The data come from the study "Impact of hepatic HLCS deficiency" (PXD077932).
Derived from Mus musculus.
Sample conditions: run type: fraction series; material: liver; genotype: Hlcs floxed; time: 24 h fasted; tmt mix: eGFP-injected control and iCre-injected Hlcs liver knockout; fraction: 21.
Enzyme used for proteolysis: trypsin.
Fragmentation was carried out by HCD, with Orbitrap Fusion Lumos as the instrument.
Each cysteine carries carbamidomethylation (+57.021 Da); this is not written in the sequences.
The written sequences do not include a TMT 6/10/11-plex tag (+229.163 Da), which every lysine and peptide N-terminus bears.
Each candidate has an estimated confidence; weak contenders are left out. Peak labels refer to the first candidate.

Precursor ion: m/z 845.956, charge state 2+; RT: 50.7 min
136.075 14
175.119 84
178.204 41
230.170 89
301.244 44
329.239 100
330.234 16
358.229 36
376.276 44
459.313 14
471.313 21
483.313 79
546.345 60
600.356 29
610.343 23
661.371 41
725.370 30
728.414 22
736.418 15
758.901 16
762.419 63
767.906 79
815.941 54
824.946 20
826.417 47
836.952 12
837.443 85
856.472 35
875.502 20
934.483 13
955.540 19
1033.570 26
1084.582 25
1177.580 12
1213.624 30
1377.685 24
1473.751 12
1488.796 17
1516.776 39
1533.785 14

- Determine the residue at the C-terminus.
  Arginine, i.e. R.

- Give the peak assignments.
  175.119 -> y1 +R; 358.229 -> b1 +Q; 471.313 -> b2 +L; 600.356 -> b3 +E; 728.414 -> b4 +Q; 856.472 -> b5 +Q; 955.540 -> b6 +V; 1084.582 -> b7 +E; 1213.624 -> b8 +E; 758.901 -> b10^2 +FR; 330.234 -> a1; 836.952 -> p-H2O^2; 837.443 -> p-NH3^2; 230.170 -> cleaved tag

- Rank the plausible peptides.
  QLEQQVEEFRR [99%]

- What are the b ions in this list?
  b1, b2, b3, b4, b5, b6, b7, b8 and b10.

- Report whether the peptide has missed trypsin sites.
  1 (after R10).

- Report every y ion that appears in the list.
  y1.

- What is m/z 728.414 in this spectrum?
  The m/z 728.414 peak is b4, meaning the first 4 residues (QLEQ), charge 1+.